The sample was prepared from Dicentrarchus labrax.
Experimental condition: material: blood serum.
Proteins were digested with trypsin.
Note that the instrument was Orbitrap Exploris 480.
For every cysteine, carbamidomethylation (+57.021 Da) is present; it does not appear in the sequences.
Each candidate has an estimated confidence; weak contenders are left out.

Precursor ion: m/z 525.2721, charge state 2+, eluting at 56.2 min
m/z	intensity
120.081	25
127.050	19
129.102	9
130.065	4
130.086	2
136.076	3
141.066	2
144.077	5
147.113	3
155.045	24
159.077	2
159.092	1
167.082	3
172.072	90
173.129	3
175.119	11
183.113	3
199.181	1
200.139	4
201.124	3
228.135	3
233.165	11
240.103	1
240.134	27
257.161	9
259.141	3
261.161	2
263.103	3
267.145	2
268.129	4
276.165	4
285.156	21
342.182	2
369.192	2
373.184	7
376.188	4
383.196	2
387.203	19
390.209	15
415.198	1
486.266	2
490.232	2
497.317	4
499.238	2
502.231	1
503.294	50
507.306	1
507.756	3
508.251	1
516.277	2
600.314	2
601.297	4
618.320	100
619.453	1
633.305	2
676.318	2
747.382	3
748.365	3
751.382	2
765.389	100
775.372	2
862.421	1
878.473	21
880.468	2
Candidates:
1) GNLFDINTR: 0.99
Elemental formula: C45H72N14O15
Calculated mass: 1048.5302 Da
Precursor mass error: -0.5 ppm
Measured neutral mass: 1048.530 Da
Fragment assignments: imm. F (120.081), a2 (144.077), b2-NH3 (155.045), b2 (172.072), y1 (175.119), int(NL-CO) (200.139), int(NL) (228.135), int(LF-CO) (233.165), a3 (257.161), y2-NH3 (259.141), int(LF) (261.161), int(FD) (263.103), b3-H2O (267.145), b3-NH3 (268.129), y2 (276.165), b3 (285.156), y3-NH3 (373.184), int(LFD) (376.188), y6^2 (383.196), y3 (390.209), b4-NH3 (415.198), y4-NH3 (486.266), int(NLFD) (490.232), y4 (503.294), y5-H2O (600.314), y5-NH3 (601.297), y5 (618.320), y6-H2O (747.382), y6-NH3 (748.365), y6 (765.389), y7 (878.473)